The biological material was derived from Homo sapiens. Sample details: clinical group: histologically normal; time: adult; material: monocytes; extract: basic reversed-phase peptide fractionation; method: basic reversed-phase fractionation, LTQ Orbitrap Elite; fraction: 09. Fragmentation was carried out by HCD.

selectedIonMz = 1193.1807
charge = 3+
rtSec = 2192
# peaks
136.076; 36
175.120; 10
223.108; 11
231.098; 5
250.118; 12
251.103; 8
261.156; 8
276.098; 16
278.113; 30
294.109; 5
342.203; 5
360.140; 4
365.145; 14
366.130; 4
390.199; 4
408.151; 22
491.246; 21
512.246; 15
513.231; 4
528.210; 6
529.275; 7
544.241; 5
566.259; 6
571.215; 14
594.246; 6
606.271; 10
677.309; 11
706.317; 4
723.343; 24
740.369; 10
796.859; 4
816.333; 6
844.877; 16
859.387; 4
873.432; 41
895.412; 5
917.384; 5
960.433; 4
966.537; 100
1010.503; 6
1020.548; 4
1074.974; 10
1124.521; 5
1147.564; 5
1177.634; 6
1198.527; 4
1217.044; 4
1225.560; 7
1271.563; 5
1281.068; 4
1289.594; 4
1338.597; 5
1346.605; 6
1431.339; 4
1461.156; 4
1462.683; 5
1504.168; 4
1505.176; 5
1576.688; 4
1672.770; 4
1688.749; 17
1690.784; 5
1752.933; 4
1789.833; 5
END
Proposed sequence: [Carbamyl]-SYNYSDLDQSNVTEETPEGEEHHPVADTENK
Certainty: 0.99
Not ruled out: none found
PTMs: carbamylation on the N-terminus | Mass error: +4.6 ppm | Measured neutral mass: 3576.520 Da
Explained peaks: 136.076 [immonium Y]; 223.108 [YS-CO internal]; 231.098 [TE internal]; 250.118 [YN-CO internal]; 251.103 [YS internal]; 261.156 [y2+]; 276.098 [b2-H2O+]; 278.113 [YN internal]; 294.109 [b2+]; 360.140 [TEE internal]; 365.145 [NYS internal]; 366.130 [YSD internal]; 390.199 [y3+]; 408.151 [b3+]; 491.246 [y4+]; 528.210 [YNYS internal]; 571.215 [b4+]; 606.271 [y5+]; 677.309 [y6+]; 844.877 [y15++]; 873.432 [y8+]; 895.412 [y16++]; 1010.503 [y9+]; 1074.974 [y19++]; 1124.521 [y20++]; 1147.564 [y10+]; 1346.605 [y24++]; 1462.683 [y13+]; 1504.168 [y27++]; 1576.688 [y28-H2O++]; 1688.749 [y15+]; 1789.833 [y16+]